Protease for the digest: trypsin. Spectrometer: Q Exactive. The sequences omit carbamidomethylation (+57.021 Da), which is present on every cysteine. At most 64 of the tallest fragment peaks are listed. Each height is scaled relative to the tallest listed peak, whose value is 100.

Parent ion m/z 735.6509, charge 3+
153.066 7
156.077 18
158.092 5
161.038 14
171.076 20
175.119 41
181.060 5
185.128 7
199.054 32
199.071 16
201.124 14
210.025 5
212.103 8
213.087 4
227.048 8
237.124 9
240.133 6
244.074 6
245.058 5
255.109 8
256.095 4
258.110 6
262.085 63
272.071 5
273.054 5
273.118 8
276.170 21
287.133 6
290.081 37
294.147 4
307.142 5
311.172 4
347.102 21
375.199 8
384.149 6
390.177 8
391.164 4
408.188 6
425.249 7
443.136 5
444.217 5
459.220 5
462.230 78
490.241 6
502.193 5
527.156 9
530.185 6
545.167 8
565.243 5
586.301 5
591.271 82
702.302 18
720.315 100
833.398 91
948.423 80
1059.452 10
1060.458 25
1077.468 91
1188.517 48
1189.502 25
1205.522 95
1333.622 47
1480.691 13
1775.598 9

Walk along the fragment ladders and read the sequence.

Precursor record: m/z 735.6509 | charge 3+ | neutral mass 2203.931 Da.

y series | from C-terminus | start H2O + H+ (19.018):
y1 175.119: +156.101 = R
y3 375.199: +200.080 = possibly A + E (order not shown)
y4 462.230: +87.031 = S
y5 591.271: +129.041 = E
y6 720.315: +129.044 = E
y7 833.398: +113.083 = L/I
y8 948.423: +115.025 = D
y9 1077.468: +129.045 = E
y10 1205.522: +128.054 = Q
y11 1333.622: +128.100 = K
y12 1480.691: +147.069 = F
MH+ exceeds the last y ion by 724.25, corresponding to unidentified residues

b series, reading in from the N-terminus, initial value a proton (1.007):
b2 290.081: +289.074 = possibly C(+57.02) + E (order not shown)
b3 347.102: +57.021 = G

Between the cleavages of b 347.102 and y 1480.691, by the precursor mass: 378.15 = unidentified residues

Combined: <gap 289.074>G<gap 378.15>FKQEDLEES<gap 200.080>R. These steps give only the mass of each gap. Leu and Ile weigh the same, so both are written L.

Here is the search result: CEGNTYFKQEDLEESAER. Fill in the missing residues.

C[+57.0215]E weighs 289.073, for the gap of 289.074.
NTY weighs 378.154, for the gap of 378.15.
AE weighs 200.080, for the gap of 200.080.
Whole peptide: calculated 2203.933 Da, measured 2203.931.

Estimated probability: 99%
Assignments: 158.092: y1-NH3, 175.119: y1, 255.109: int(GNT-H2O), 258.110: int(QE), 262.085: a2, 272.071: b2-H2O, 273.118: int(GNT), 276.170: int(FK), 287.133: y2-NH3, 290.081: b2, 347.102: b3, 375.199: y3, 443.136: b4-H2O, 444.217: y4-H2O, 462.230: y4, 545.167: b5-NH3, 591.271: y5, 702.302: y6-H2O, 720.315: y6, 833.398: y7, 948.423: y8, 1059.452: y9-H2O, 1077.468: y9, 1205.522: y10, 1333.622: y11, 1480.691: y12